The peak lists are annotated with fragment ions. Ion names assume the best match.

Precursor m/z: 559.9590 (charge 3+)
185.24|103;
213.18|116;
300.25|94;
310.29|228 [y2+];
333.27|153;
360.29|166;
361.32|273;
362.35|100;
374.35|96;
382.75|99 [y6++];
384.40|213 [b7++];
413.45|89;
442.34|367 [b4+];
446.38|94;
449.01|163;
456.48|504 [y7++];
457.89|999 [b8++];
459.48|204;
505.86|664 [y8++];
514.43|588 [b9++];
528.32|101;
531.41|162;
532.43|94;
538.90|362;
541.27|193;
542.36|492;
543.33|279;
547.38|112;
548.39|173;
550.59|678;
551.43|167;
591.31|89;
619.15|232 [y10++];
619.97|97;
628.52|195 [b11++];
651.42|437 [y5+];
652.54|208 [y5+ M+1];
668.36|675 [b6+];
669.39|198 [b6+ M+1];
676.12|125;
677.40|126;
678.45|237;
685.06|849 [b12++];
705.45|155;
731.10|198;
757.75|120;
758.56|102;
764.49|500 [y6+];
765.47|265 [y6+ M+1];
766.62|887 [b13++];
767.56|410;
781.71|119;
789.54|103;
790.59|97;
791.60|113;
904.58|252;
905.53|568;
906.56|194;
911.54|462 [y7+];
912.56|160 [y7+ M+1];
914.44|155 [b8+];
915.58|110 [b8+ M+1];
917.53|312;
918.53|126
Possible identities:
1. RGEVPEVM[Oxidation]LNNLYK	confident
Modified residues: oxidation on M8
Calculated mass: 1676.8556 Da
Backbone bonds with an ion: 8 of 13

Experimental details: The study's record names Bathymodiolus thermophilus and Bathymodiolus azoricus. Recorded for this sample: material: gill tissue. Enzymatic digestion was performed using trypsin. Fragment masses are of low resolution, good to about 0.5 m/z.